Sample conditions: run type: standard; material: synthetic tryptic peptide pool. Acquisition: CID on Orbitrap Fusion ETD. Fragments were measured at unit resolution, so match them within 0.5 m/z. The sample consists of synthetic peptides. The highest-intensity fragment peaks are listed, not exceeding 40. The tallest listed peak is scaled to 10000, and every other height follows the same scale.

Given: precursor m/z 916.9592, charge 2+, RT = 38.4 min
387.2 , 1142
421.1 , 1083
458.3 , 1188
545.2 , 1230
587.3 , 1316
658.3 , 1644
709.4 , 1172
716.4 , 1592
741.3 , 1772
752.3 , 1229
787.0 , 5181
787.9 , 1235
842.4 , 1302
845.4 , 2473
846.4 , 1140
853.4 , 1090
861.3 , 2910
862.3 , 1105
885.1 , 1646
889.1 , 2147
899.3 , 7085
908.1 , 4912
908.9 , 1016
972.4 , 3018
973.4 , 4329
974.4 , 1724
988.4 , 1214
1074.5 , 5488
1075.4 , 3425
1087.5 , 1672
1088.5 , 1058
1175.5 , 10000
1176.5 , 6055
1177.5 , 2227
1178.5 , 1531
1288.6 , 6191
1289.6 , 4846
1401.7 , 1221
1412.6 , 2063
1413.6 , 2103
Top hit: VDGC(+57.02)ILTTQEEEAVIR (prob. 99%)
Modifications: carbamidomethylation on C4 | Theoretical neutral mass: 1831.8986 Da | Share of listed intensity explained: 61% | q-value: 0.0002
Assignments:
mz,ion
387.2,y3
458.3,y4
545.2,b5
587.3,y5
658.3,b6
716.4,y6
741.3,b7-H2O
842.4,b8-H2O
845.4,y7
846.4,y7 13C
908.1,prec-H2O++
973.4,y8
974.4,y8 13C
988.4,b9
1074.5,y9
1075.4,y9 13C
1175.5,y10
1176.5,y10 13C
1288.6,y11
1289.6,y11 13C
1401.7,y12